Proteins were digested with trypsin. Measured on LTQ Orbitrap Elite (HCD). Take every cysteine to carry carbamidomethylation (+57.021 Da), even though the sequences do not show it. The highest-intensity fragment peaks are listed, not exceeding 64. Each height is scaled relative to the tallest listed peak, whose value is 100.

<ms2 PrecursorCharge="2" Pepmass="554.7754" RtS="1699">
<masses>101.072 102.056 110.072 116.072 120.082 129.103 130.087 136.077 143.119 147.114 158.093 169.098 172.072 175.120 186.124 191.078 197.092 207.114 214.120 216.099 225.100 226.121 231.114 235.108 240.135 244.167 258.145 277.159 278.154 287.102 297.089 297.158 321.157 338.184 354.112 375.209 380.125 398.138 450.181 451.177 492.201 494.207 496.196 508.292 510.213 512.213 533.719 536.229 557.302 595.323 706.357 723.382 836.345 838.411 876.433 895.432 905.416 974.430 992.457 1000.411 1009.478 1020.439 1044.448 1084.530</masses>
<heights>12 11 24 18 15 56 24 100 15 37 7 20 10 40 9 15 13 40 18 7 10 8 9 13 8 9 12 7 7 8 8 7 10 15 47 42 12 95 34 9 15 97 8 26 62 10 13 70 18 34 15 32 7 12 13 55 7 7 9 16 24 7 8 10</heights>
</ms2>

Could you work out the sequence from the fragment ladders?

Converting the precursor at m/z 554.7754 (2+) to neutral mass gives 1107.536 Da.

Reading the y ions from the C-terminus, with water plus a proton (19.018) as the start:
y1 175.120: +156.102 = R
y2 338.184: +163.064 = Y
y4 508.292: +170.108 = a gap (could be A + V, or G + L/I, in either order)
y5 595.323: +87.031 = S
y6 723.382: +128.059 = Q
y7 838.411: +115.029 = D
y8 895.432: +57.021 = G
y9 1009.478: +114.046 = N
Subtracting the last y ion from MH+: 99.07 = V

Putting the steps together: VNGDQS<gap 170.108>YR. This is not a full sequence.

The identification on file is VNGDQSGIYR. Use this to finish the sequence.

- GI: calculated 170.106, observed 170.108
The whole peptide comes to 1107.531 Da, against 1107.536 measured.

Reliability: 0.99
Assignments: 175.120 y1 +R; 338.184 y2 +Y; 508.292 y4 +GI; 595.323 y5 +S; 723.382 y6 +Q; 838.411 y7 +D; 895.432 y8 +G; 1009.478 y9 +N; 214.120 b2 +VN; 158.093 y1-NH3; 321.157 y2-NH3; 706.357 y6-NH3; 992.457 y9-NH3; 197.092 b2-NH3; 186.124 a2; 240.135 internal SGI-H2O; 258.145 internal SGI; 287.102 internal NGD; 101.072 imm. Q; 136.077 imm. Y